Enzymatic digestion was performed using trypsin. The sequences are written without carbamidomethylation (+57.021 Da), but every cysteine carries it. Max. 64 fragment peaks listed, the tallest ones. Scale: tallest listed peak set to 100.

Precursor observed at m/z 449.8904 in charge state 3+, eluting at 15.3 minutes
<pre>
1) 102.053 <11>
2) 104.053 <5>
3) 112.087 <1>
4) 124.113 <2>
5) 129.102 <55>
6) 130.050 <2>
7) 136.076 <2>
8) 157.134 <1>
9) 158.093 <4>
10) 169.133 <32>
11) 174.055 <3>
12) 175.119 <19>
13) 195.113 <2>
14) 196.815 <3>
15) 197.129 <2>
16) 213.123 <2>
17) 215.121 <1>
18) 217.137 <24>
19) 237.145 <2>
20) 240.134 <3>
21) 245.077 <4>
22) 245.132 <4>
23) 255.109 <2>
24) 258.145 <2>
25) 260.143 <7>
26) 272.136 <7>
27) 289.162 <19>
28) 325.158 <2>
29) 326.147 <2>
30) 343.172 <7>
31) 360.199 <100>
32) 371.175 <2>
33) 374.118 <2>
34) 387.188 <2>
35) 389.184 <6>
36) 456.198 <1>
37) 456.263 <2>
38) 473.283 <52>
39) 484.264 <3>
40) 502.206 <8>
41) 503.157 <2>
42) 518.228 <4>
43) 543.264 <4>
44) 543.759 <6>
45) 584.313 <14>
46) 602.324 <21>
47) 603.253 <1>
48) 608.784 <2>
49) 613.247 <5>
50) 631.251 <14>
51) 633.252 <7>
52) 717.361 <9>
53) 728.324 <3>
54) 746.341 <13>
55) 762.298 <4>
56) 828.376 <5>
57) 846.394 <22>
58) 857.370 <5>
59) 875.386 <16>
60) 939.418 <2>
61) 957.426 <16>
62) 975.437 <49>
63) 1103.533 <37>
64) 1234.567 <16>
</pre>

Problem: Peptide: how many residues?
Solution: A total of 11 residues.

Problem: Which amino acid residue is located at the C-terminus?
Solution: Arginine, written R.

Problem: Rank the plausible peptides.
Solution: LMKEEDELANR, probability 99%

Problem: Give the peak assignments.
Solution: 104.05 = M immonium, 112.09 = R-NH3 immonium, 158.09 = y1-NH3, 175.12 = y1, 217.14 = a2, 237.15 = y4^2, 240.13 = internal-KE-H2O, 245.08 = internal-ED, 245.13 = b2, 258.15 = internal-KE, 260.14 = internal-MK, 272.14 = y2-NH3, 289.16 = y2, 343.17 = y3-NH3, 360.20 = y3, 371.18 = internal-MKE-H2O, 374.12 = internal-EED, 387.19 = internal-KEE, 389.18 = internal-MKE, 473.28 = y4, 518.23 = internal-MKEE, 543.26 = y9-H2O^2, 543.76 = y9-NH3^2, 584.31 = y5-H2O, 602.32 = y5, 608.78 = y10-H2O^2, 728.32 = b6-H2O, 746.34 = b6, 828.38 = y7-H2O, 846.39 = y7, 857.37 = b7-H2O, 875.39 = b7, 957.43 = y8-H2O, 975.44 = y8, 1103.53 = y9, 1234.57 = y10

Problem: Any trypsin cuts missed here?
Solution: 1 skipped, after K3.